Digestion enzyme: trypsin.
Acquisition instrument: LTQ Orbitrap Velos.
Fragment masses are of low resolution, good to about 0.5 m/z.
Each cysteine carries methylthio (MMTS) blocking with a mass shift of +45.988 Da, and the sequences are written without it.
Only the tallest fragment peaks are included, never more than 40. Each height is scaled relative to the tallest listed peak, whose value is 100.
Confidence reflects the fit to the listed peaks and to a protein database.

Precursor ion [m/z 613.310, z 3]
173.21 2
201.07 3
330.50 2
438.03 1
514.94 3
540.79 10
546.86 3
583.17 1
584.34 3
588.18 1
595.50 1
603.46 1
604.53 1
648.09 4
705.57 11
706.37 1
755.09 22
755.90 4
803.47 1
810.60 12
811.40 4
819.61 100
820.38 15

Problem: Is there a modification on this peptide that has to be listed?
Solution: No modification to report.

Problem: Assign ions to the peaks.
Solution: 201.07 [b2]; 514.94 [y9^2]; 540.79 [y14-H2O^3]; 546.86 [y14^3]; 584.34 [y15^3]; 648.09 [y11^2]; 705.57 [y12^2]; 755.09 [y13^2]; 810.60 [b7 or y14-H2O^2]; 819.61 [y14^2]

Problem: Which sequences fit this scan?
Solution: SIEVDEHPKPETSLEK
Confidence: 99%

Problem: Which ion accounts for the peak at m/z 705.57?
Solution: The identity of the m/z 705.57 peak is y12^2: the last 12 residues (DEHPKPETSLEK), charge 2+.